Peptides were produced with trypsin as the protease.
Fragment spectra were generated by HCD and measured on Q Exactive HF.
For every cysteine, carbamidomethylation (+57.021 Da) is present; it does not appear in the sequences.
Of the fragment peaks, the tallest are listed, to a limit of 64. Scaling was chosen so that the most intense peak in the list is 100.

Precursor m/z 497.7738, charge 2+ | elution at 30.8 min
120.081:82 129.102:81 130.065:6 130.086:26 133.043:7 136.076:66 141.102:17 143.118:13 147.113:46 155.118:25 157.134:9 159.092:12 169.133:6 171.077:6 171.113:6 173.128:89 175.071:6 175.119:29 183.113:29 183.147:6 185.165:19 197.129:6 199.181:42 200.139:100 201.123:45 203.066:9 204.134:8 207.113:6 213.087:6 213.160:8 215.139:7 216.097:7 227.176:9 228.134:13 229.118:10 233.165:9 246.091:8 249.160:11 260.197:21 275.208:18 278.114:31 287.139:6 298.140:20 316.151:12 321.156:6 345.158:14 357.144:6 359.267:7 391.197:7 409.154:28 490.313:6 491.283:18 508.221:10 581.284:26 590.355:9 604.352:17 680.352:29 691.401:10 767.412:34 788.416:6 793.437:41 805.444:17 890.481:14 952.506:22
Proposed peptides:
#1 NLYNMVIK (prob. 99%)
PTMs: none
Calculated mass: 993.5317 Da
Mass error: +1.3 ppm
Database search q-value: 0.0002
Annotated peaks:
129.102: y1-H2O
130.086: y1-NH3
136.076: Imm-Y
147.113: y1
200.139: a2
228.134: b2
260.197: y2
345.158: internal NMV
359.267: y3
391.197: b3
409.154: internal YNM
508.221: internal YNMV
604.352: y5
767.412: y6